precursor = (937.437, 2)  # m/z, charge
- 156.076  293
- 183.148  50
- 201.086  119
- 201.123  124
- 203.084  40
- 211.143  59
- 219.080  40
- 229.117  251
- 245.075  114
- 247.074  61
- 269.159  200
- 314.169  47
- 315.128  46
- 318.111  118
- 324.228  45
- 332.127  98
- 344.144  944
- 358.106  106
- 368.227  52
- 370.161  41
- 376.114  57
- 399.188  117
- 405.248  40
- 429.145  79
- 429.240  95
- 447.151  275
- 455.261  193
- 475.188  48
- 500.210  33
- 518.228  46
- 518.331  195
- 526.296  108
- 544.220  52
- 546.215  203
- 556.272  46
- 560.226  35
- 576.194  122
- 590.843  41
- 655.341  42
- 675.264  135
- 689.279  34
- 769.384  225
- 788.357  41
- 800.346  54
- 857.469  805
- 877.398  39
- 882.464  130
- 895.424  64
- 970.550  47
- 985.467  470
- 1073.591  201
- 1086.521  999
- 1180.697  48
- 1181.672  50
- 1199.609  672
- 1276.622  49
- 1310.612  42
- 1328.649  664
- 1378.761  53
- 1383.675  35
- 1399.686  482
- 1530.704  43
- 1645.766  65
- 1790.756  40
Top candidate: VEDMAELTCLNEASVLH
Match probability: 99%
Monoisotopic mass: 1872.8598 Da; Backbone bonds with an ion: 15 of 16; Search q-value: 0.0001; Precursor neutral mass: 1872.859 Da; Order taken from the database: V1-E2
Ions assigned:
- 156.076: y1 +H
- 269.159: y2 +L
- 368.227: y3 +V
- 455.261: y4 +S
- 526.296: y5 +A
- 655.341: y6 +E
- 769.384: y7 +N
- 882.464: y8 +L
- 985.467: y9 +C
- 1086.521: y10 +T
- 1199.609: y11 +L
- 1328.649: y12 +E
- 1399.686: y13 +A
- 1530.704: y14 +M
- 1645.766: y15 +D
- 229.117: b2 +VE
- 344.144: b3 +D
- 475.188: b4 +M
- 546.215: b5 +A
- 675.264: b6 +E
- 788.357: b7 +L
- 201.123: a2
- 518.228: a5
- 201.086: AE internal
- 203.084: MA internal
- 219.080: DM-CO internal
- 245.075: ED internal
- 247.074: DM internal
- 314.169: AEL internal
- 315.128: NEA internal
- 318.111: DMA internal
- 332.127: MAE internal
- 358.106: EDM-H2O internal
- 376.114: EDM internal
- 447.151: EDMA internal

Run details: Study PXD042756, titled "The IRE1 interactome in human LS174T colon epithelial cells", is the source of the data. The sample analysed here came from Homo sapiens. Conditions of this sample: strain: LS174T; material: colon epithelial cell line. Cleaved with trypsin. Mass spectrometer: Q Exactive. Fragments with a clear isotope pattern were recalculated as singly charged ions.